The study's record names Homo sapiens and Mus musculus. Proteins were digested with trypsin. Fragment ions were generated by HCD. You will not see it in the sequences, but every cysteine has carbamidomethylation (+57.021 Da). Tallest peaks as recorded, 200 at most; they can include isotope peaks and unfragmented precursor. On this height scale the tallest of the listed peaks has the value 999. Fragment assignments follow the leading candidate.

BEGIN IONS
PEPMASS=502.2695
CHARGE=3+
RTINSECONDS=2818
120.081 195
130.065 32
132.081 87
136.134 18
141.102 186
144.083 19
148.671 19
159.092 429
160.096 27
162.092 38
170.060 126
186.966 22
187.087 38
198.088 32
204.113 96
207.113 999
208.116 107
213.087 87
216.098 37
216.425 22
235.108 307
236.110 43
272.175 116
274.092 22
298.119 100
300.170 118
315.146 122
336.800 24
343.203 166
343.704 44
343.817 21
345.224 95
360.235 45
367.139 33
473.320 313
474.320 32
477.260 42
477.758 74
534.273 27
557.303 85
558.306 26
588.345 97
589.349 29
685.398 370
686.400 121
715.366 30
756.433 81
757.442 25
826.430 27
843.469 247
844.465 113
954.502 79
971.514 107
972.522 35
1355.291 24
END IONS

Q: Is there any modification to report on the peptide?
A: No reportable modification.

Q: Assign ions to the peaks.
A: 360.235 is y3, 473.320 is y4, 588.345 is y5, 685.398 is y6, 343.203 is y6^2, 756.433 is y7, 843.469 is y8, 235.108 is b2, 534.273 is b4, 954.502 is y9-NH3, 477.260 is y9-H2O^2, 477.758 is y9-NH3^2, 207.113 is a2, 198.088 is internal-QS-H2O, 213.087 is internal-PD, 216.098 is internal-QS, 272.175 is internal-IW-CO, 300.170 is internal-IW, 315.146 is internal-WQ, 120.081 is imm F, 159.092 is imm W, 160.096 is imm W M+1, 208.116 is a2 M+1, 236.110 is b2 M+1, 343.704 is y6^2 M+1, 474.320 is y4 M+1, 589.349 is y5 M+1, 686.400 is y6 M+1, 757.442 is y7 M+1, 844.465 is y8 M+1

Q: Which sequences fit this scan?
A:
1) SFIWQSAPDIGRK, probability 99%